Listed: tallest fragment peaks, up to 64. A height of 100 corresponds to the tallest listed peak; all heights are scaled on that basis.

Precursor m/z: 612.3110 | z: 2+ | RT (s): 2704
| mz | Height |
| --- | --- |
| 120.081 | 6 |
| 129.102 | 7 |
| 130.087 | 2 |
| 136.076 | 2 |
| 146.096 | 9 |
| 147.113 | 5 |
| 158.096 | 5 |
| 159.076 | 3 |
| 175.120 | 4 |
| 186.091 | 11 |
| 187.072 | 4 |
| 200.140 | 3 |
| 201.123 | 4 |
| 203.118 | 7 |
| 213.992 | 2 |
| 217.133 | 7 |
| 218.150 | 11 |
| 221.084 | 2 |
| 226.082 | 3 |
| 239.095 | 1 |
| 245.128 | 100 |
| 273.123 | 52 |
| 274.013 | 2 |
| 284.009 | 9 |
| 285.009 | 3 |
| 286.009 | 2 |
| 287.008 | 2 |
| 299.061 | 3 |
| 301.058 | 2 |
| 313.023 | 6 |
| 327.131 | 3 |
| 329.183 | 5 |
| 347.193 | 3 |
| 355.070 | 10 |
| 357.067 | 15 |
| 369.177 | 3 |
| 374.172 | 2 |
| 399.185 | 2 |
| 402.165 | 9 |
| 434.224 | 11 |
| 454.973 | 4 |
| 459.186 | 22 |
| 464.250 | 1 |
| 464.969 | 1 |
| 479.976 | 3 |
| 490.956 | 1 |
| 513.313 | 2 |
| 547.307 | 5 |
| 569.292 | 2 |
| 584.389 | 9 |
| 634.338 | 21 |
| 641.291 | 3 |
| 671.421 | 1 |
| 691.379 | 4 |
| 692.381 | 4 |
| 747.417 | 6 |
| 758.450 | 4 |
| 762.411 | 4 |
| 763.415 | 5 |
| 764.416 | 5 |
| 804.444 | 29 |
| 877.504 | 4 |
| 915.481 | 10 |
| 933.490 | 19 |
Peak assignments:
147.113 → y1
218.150 → y2
347.193 → y3
434.224 → y4
547.307 → y5
634.338 → y6
747.417 → y7
804.444 → y8
933.490 → y9
129.102 → y1-H2O
130.087 → y1-NH3
200.140 → y2-H2O
201.123 → y2-NH3
329.183 → y3-H2O
915.481 → y9-H2O
273.123 → b2-H2O
402.165 → b3-H2O
459.186 → b4-H2O
159.076 → internal EG-CO
187.072 → internal EG
120.081 → immonium F
Suggested sequence: [+42.0106]-TFEGLSLSEAK, 99%
Error: -0.6 ppm
Intensity explained: 47%
Bonds covered: 9 of 10
From protein: Radial spoke head protein 9 homolog (RSPH9, Q9H1X1)
Organism: Homo sapiens
Order taken from the database: T1-F2

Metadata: Material from Homo sapiens was analysed. The digestion used trypsin. Fragmented using HCD.